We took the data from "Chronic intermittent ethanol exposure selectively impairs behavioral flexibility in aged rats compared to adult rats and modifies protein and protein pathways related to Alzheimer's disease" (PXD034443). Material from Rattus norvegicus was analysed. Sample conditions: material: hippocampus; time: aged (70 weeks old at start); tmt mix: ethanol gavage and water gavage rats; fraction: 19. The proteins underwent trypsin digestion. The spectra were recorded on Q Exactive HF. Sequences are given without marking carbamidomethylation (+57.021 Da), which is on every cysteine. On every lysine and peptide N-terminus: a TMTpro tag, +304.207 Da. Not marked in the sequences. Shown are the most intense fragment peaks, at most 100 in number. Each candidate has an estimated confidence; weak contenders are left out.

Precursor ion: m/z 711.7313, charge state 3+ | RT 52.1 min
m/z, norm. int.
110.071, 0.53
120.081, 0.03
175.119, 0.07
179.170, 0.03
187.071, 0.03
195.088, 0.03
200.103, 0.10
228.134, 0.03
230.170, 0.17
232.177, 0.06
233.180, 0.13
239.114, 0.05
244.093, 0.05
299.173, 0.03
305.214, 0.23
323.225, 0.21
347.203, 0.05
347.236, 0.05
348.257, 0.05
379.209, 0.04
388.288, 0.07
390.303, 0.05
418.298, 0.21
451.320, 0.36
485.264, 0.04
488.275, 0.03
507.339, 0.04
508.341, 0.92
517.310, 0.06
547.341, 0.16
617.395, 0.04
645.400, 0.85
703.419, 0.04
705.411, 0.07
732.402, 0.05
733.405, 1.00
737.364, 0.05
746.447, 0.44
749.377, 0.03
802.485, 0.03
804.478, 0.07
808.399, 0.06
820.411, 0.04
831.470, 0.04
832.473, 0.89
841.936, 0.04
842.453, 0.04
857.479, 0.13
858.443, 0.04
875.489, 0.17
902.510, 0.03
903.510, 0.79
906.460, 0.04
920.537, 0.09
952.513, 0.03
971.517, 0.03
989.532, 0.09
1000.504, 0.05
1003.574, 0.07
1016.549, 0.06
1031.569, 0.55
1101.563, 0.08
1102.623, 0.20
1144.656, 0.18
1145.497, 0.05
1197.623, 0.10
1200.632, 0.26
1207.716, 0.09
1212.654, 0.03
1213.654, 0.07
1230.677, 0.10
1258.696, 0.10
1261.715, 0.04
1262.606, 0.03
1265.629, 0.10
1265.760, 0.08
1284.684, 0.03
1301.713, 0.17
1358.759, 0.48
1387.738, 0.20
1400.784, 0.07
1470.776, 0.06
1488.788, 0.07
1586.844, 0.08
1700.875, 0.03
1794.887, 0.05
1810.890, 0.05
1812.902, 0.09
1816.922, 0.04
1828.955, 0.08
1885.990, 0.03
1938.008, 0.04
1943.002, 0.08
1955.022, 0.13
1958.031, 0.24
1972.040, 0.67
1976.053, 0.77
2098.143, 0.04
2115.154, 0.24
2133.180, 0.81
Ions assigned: y1 451.320, y2 508.341, y3 645.400, y4 746.447, y5 875.489, y6 989.532, y7 1102.623, y8 1230.677, y9 1301.713, y10 1400.784, y12 1586.844, y13 2+ 858.443, b1 418.298, b2 547.341, b4 733.405, b5 832.473, b6 903.510, b7 1031.569, b8 1144.656, b9 1258.696, b10 1387.738, b11 1488.788, b13 2+ 841.936, y5-H2O 857.479, y6-H2O 971.517, y8-H2O 1212.654, y8-NH3 1213.654, y9-NH3 1284.684, b11-H2O 1470.776, a1 390.303, a4 705.411, a5 804.478, a7 1003.574, prec 2133.180, int EG 187.071, int HG 195.088, int AQ 200.103, int LN 228.134, int TH 239.114, int NE 244.093, int VAQ 299.173, imm H 110.071, tag ion 305.214
Matches:
1. LEGEVAQLNETHGK, 0.99
Molecular formula: C80[13C]14H155N21[15N]4O30
Monoisotopic mass: 2132.1723 Da
Precursor error: -0.1 ppm
Intensity explained: 64%
Bond coverage: 12 of 13
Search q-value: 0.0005
Protein: Family with sequence similarity 184, member A (Fam184a, A0A8I5ZS46)
Protein's organism: Rattus norvegicus